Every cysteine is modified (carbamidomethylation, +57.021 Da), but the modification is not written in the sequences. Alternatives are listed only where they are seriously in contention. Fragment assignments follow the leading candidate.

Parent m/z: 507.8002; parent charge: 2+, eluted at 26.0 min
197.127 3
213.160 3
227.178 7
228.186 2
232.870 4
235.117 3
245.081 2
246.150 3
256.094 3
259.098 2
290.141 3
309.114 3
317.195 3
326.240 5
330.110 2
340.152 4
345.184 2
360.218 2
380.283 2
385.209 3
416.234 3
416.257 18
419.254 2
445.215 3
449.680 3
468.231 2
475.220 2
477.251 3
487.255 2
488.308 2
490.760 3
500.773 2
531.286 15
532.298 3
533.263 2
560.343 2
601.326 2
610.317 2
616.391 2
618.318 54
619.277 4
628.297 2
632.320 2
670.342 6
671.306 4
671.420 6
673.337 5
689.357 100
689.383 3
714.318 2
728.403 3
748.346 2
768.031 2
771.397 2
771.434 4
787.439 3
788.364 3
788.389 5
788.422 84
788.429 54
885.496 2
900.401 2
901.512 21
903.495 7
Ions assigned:
* 213.160 = int(LV)
* 227.178 = b2
* 317.195 = y3
* 326.240 = b3
* 345.184 = y7++
* 416.257 = y4
* 531.286 = y5
* 618.318 = y6
* 689.357 = y7
* 771.397 = y8-NH3
* 788.429 = y8
* 901.512 = y9
Best match: ILVASDVAAR
Match confidence: 99%
Elemental formula: C44H79N13O14
Theoretical neutral mass: 1013.5869 Da
Error: -1.1 ppm
Bond coverage: 7 of 9
Order not shown by the fragments: A8-R10

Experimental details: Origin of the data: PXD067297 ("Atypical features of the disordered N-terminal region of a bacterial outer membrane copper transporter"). Species of origin: Caulobacter vibrioides NA1000. Experimental condition: strain: NA1000; medium: PYE. Digestion: trypsin. Acquisition was done on timsTOF Pro.